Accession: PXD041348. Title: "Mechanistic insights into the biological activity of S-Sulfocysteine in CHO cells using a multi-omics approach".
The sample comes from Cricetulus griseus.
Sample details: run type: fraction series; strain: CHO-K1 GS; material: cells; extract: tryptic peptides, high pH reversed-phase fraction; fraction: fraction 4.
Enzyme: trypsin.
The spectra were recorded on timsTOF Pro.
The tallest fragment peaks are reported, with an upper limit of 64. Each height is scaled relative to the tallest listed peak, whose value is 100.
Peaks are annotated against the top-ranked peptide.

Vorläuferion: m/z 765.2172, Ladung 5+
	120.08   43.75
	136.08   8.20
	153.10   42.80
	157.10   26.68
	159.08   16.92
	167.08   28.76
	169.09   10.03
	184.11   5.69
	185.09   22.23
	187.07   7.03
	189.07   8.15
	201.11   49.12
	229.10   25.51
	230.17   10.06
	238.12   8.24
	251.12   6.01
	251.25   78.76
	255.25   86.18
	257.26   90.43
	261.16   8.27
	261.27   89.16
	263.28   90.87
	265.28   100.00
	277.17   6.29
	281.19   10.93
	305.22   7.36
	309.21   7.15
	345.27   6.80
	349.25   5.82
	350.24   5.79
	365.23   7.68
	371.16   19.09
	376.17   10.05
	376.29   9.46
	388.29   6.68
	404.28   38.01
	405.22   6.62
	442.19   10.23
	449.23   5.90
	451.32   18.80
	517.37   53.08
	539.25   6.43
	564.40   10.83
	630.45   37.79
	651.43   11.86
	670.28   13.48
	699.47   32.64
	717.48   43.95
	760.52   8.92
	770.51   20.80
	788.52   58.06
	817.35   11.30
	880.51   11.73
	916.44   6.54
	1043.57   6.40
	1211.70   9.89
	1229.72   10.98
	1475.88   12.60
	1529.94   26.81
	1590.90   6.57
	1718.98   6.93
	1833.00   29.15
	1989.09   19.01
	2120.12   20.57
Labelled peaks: -
Peptide candidates: no peptide assigned
Measured neutral mass: 3821.050 Da